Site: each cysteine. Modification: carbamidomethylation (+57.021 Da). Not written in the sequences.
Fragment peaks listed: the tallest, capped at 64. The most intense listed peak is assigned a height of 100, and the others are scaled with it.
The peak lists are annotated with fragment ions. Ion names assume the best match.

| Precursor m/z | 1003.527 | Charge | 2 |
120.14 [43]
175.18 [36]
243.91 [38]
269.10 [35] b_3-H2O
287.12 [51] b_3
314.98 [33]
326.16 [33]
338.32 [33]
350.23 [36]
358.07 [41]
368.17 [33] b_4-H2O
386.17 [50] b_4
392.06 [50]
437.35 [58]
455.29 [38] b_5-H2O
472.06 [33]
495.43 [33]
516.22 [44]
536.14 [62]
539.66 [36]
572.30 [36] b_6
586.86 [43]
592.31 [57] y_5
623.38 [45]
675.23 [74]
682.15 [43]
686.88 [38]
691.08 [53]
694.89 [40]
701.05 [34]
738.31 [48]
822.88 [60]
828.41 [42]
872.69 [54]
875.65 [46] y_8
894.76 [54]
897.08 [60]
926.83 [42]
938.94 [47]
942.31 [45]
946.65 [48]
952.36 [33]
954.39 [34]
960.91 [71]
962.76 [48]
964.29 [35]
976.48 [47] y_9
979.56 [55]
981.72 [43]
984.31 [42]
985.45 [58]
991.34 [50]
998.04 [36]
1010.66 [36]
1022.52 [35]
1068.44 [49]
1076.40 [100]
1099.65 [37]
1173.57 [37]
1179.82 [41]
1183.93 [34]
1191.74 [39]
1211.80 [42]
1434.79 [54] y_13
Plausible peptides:
#1 ANTVSVIDTETLAVTGTWK, 0.90
Modifications: none | Matched intensity: 16% | Cleavages seen: 6 of 18 | Precursor neutral mass: 2005.039 Da | Order taken from the database: A1-T3, S5-V6, I7-E10, L12-V14, T15-K19

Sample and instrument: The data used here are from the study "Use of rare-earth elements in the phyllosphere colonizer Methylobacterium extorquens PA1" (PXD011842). The sample was prepared from Methylorubrum extorquens PA1. Recorded for this sample: strain: PA1; material: bacterial cells; setting: in planta (Arabidopsis thaliana phyllosphere). Digestion protease: trypsin. MS2 spectra: HCD, acquired on Orbitrap Fusion. Expect fragment mass errors of up to 0.5 m/z.